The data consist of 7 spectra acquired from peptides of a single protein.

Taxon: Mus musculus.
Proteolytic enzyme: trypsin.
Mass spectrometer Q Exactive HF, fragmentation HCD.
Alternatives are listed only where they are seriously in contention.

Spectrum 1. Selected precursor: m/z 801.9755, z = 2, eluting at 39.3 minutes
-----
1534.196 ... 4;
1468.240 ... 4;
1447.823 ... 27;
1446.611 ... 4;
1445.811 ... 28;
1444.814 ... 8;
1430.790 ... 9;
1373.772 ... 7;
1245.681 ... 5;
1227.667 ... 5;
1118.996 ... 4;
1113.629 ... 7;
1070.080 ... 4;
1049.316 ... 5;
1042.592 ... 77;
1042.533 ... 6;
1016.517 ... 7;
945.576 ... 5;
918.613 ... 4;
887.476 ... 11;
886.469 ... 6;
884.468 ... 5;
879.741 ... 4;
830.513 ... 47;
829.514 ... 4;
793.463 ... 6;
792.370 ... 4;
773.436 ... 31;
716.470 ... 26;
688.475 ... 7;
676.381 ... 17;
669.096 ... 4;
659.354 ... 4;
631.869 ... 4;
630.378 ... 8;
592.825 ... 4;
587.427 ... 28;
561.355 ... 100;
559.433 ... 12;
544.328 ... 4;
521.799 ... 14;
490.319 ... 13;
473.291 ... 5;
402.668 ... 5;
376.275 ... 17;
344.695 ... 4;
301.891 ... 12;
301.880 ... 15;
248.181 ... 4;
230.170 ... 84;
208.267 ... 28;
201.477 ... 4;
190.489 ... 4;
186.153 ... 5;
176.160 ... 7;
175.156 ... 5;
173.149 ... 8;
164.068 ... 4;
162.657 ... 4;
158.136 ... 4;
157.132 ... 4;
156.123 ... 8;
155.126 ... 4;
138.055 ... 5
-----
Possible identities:
#1 [TMT6plex]-K[TMT6plex]ENPN[Deamidated]ANK[TMT6plex] (99%)
Peak annotations:
230.17  tag ion
376.28  y1
473.29  y2-NH3
490.32  y2
521.80  b5^2
544.33  y3-NH3
559.43  a1
561.36  y3
587.43  b1
659.35  y4-NH3
676.38  y4
688.48  a2
716.47  b2
773.44  y5
793.46  precursor-NH3^2
830.51  b3
887.48  y6
1016.52  y7
1042.59  b5
1113.63  b6
1227.67  b7

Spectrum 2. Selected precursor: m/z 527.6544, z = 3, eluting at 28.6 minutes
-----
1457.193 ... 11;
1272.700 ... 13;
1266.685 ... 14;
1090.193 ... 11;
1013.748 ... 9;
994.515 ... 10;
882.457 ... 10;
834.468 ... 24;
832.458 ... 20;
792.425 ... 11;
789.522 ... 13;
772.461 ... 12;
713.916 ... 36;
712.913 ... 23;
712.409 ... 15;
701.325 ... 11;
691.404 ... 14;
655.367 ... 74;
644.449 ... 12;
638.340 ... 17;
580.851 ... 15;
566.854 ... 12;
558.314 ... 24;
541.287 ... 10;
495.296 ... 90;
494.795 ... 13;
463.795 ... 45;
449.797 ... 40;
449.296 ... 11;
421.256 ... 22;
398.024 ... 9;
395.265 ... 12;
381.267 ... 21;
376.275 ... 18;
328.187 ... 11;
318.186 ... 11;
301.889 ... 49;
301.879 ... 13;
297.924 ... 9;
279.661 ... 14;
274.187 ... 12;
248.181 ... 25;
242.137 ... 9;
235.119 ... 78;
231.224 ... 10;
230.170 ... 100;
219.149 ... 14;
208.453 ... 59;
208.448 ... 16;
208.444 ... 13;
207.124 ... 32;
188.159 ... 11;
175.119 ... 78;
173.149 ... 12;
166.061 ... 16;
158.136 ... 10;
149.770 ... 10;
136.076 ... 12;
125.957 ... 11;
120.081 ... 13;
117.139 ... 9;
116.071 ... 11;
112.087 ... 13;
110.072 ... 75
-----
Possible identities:
#1 [TMT6plex]-K[TMT6plex]TTHPHFVR (99%)
Peak annotations:
110.07  imm. H
112.09  imm. R-NH3
120.08  imm. F
175.12  y1
230.17  tag ion
274.19  y2
279.66  y4^2
328.19  y5^2
395.27  b3^2
421.26  y3
463.80  b4^2
541.29  y4-NH3
558.31  y4
580.85  b6^2
638.34  y5-NH3
655.37  y5
789.52  b3
792.43  y6
994.52  y8

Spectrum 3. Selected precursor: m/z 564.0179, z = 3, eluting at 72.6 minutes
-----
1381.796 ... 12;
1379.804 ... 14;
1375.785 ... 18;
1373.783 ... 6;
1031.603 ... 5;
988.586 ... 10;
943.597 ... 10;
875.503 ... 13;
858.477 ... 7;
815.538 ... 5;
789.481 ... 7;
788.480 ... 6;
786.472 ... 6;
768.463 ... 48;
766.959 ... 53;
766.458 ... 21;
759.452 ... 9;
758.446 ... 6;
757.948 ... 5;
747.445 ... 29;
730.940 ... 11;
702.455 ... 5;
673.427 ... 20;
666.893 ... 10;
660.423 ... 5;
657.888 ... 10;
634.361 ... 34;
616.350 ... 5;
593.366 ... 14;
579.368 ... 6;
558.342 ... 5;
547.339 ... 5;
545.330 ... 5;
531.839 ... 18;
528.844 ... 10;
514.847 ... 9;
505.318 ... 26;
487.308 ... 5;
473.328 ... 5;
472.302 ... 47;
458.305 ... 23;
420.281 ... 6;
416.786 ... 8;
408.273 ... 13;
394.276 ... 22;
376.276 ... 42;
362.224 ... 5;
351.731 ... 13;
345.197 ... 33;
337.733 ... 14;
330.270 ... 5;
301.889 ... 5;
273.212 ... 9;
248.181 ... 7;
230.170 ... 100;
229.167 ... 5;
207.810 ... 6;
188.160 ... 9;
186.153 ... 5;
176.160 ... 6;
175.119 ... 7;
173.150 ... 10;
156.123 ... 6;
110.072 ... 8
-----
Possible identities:
#1 [TMT6plex]-DK[TMT6plex]LQLEEK[TMT6plex] (99%)
Peak annotations:
230.17  tag ion
345.20  b1
351.73  b2^2
376.28  y1
408.27  b3^2
472.30  b4^2
487.31  y2-H2O
505.32  y2
528.84  b5^2
558.34  precursor-NH3^3
593.37  b6^2
616.35  y3-H2O
634.36  y3
657.89  b7^2
673.43  y7^2
702.46  b2
747.45  y4
815.54  b3
858.48  y5-NH3
875.50  y5
943.60  b4
988.59  y6

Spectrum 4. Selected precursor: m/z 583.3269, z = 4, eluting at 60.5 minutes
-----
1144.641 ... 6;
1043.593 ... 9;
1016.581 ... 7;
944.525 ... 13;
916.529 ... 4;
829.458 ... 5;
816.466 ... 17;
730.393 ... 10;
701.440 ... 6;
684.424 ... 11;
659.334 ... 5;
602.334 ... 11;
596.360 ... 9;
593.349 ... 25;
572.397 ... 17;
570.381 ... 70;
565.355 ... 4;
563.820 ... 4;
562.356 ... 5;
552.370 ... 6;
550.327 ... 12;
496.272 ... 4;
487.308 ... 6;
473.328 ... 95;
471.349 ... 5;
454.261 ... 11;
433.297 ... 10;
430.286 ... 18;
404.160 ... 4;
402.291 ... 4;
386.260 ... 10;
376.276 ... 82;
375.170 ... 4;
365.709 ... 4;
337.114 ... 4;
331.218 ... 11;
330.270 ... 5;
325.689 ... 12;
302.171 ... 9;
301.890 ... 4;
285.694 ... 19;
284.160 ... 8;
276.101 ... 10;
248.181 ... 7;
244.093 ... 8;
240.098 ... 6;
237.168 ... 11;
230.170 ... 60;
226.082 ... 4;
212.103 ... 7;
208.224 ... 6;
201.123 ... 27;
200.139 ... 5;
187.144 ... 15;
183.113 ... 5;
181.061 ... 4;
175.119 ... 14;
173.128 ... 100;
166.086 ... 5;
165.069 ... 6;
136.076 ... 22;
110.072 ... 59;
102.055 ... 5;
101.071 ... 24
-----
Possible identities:
#1 TVTIK[TMT6plex]EDQVM[Oxidation]QQNPPK[TMT6plex] (99%)
Peak annotations:
101.07  imm. Q
102.06  imm. E
173.13  a2
183.11  b2-H2O
201.12  b2
212.10  int(NP)
230.17  tag ion
237.17  y2^2
244.09  int(DQ)
276.10  int(M[Oxidation]Q)
284.16  b3-H2O
285.69  y3^2
302.17  b3
375.17  int(QVM[Oxidation])
376.28  y1
404.16  int(M[Oxidation]QQ)
471.35  int(IK[TMT6plex])
473.33  y2
487.31  int(K[TMT6plex]E)
552.37  y3-H2O
563.82  b8-H2O^2
570.38  y3
572.40  int(TIK[TMT6plex])
602.33  int(K[TMT6plex]ED)
684.42  y4
701.44  int(TIK[TMT6plex]E)
730.39  int(K[TMT6plex]EDQ)
1016.58  b7
1144.64  b8

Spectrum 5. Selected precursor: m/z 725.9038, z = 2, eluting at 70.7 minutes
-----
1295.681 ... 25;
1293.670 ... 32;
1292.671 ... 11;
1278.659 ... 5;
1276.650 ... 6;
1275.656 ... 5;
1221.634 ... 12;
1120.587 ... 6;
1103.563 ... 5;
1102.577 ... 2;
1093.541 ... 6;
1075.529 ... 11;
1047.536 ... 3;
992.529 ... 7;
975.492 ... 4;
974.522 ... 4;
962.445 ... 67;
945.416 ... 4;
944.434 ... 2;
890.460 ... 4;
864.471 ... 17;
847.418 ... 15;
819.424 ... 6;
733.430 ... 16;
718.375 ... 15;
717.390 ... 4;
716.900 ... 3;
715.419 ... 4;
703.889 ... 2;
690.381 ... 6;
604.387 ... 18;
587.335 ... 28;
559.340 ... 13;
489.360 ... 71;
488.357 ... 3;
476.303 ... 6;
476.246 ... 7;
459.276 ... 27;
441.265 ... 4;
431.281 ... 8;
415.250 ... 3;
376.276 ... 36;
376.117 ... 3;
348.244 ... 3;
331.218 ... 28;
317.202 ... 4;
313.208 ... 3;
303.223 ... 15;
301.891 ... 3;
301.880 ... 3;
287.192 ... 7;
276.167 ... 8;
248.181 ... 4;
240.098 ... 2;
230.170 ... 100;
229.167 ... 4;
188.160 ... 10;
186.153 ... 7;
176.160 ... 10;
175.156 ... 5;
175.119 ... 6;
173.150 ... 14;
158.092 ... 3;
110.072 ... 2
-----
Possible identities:
#1 [TMT6plex]-TQQMEDLK[TMT6plex] (99%)
Peak annotations:
230.17  tag ion
303.22  a1
331.22  b1
376.12  int(MED)
376.28  y1
431.28  a2
441.27  b2-H2O
459.28  b2
489.36  y2
559.34  a3
587.34  b3
604.39  y3
690.38  a4
715.42  y4-H2O
716.90  precursor-H2O^2
717.39  precursor-NH3^2
718.38  b4
733.43  y4
819.42  a5
847.42  b5
864.47  y5
944.43  b6-H2O
945.42  b6-NH3
962.45  b6
974.52  y6-H2O
992.53  y6
1047.54  a7
1075.53  b7
1102.58  y7-H2O
1103.56  y7-NH3
1120.59  y7

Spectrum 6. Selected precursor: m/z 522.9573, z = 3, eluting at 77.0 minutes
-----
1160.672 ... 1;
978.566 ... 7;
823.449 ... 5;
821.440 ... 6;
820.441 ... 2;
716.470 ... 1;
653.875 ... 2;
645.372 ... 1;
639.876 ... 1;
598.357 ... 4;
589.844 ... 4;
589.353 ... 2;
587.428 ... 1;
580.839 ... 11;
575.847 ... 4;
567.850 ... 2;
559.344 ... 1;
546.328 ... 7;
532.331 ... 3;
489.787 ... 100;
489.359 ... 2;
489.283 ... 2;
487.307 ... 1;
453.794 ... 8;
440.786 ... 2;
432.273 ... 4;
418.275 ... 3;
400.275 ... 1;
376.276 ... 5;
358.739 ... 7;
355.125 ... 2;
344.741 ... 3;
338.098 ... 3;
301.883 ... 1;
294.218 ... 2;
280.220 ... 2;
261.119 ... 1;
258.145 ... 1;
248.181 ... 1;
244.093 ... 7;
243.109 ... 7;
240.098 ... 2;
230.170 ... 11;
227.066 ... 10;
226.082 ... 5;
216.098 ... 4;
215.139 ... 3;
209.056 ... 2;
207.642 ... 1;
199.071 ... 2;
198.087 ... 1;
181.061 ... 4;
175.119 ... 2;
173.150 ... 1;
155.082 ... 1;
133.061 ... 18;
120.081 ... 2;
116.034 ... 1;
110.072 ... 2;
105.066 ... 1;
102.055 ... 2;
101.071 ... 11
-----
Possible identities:
#1 [TMT6plex]-K[TMT6plex]EFDISQQN (99%)
Peak annotations:
101.07  imm. Q
102.06  imm. E
116.03  y1-NH3
120.08  imm. F
133.06  y1
198.09  int(SQ-H2O)
216.10  int(SQ)
230.17  tag ion
243.11  y2-H2O
244.09  y2-NH3
261.12  y2
294.22  b1^2
358.74  b2^2
432.27  b3^2
489.79  b4^2
546.33  b5^2
580.84  b6-H2O^2
587.43  b1
589.84  b6^2
653.88  b7^2
716.47  b2
978.57  b4
1160.67  b6-H2O

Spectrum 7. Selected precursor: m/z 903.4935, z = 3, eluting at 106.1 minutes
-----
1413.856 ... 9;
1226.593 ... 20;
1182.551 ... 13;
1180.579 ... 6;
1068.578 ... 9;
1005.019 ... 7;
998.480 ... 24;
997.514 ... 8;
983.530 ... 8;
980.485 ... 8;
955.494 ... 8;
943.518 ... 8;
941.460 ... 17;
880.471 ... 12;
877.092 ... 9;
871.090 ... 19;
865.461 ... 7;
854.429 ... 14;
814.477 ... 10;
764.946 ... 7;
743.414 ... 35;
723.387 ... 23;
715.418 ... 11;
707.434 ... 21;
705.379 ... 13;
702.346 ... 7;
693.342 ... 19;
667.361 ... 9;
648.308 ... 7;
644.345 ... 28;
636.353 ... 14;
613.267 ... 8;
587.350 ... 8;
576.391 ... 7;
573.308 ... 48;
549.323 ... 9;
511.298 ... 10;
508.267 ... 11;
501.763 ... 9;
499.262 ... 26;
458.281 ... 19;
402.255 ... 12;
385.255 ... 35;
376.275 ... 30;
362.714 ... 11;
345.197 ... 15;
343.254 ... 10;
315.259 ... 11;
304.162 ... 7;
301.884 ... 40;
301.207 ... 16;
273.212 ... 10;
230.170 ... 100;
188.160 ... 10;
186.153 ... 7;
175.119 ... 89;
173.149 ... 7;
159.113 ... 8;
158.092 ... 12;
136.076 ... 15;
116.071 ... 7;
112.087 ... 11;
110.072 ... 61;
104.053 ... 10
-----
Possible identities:
#1 [TMT6plex]-LDDAVHANDDLK[TMT6plex]ENIAIVER (99%)
Peak annotations:
110.07  imm. H
112.09  imm. R-NH3
158.09  y1-NH3
175.12  y1
230.17  tag ion
304.16  y2
315.26  a1
343.25  b1
458.28  b2
573.31  b3
587.35  y5
644.35  b4
648.31  b10^2
707.43  y10^2
715.42  a5
743.41  b5
764.95  y11^2
814.48  y7
880.47  b6
943.52  y8
983.53  y15^2
1005.02  b14^2
1068.58  y17^2
1180.58  b9
1413.86  y10

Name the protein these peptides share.
Myosin-6 (Myh6, Q02566).